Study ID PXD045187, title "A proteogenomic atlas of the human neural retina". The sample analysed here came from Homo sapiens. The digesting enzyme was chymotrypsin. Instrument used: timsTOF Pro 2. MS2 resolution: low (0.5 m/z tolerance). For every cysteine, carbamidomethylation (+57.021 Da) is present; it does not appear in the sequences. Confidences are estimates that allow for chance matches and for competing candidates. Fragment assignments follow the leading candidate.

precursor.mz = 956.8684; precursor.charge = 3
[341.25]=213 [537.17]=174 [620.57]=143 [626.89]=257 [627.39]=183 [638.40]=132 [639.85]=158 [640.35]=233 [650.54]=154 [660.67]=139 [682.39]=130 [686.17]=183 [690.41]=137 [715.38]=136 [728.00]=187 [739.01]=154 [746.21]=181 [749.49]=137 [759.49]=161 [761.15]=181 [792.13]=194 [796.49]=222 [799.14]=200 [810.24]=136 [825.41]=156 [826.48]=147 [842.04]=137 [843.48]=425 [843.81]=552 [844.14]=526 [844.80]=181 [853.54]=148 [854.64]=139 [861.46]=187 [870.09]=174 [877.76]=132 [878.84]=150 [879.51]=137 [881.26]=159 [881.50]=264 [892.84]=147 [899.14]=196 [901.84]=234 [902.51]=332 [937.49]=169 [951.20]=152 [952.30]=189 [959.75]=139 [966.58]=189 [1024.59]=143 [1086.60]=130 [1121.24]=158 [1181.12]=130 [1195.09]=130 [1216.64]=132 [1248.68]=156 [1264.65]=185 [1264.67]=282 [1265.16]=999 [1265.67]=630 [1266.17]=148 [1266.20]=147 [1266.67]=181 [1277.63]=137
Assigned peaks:
y12	1277.63
y22^2	1086.60
y24^2 +ST	1181.12
y25^2 +A	1216.64
y26^2 +P	1265.16
y26^3	843.81
b3 +NII	341.25
b9	825.41
b11 +AK	1024.59
b15^2	690.41
b17^2 +VI	796.49
precursor-H2O^3	951.20
Hits:
* NIIPASTGAAKAVGKVIPELNGKLTGMAF, 0.90
PTMs: none; Elemental formula: C129H218N34O37S; Cleavages seen: 8 of 28; Observed mass: 2867.583 Da; Peptide ends: one end was not made by the enzyme; Order not shown by the fragments: N1-I3, S6-T7, G8-A9, A10-K11, A12-K15, V16-I17, P18-F29